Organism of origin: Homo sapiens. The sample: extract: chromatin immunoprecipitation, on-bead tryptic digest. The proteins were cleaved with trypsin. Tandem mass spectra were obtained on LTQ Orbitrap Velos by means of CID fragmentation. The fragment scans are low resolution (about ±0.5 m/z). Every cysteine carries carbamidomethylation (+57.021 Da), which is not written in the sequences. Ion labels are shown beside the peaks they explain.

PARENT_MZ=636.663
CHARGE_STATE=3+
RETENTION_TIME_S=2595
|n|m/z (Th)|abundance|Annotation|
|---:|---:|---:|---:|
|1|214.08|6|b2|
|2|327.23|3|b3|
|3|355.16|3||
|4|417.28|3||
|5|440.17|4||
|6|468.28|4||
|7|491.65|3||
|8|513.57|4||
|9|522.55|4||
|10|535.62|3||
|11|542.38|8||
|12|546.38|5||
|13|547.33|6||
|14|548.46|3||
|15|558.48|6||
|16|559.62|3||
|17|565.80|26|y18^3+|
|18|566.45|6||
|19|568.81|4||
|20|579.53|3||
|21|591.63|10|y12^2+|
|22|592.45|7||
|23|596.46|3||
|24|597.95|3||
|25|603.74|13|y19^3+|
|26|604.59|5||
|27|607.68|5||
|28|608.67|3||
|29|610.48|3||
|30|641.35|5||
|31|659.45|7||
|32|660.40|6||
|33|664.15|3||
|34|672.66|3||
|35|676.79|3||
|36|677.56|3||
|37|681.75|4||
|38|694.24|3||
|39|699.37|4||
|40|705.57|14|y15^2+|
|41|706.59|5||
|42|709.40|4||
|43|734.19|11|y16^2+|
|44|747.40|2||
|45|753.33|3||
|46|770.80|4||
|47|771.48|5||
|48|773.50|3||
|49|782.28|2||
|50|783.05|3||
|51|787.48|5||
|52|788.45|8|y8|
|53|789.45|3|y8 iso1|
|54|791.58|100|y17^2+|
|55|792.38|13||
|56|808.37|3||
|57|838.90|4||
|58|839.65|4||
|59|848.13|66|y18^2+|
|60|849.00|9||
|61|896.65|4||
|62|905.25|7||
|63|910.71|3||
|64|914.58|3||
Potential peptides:
  VNIN(deam)GGAVSLGHPIGMSGAR - 0.90
Intensity explained: 53%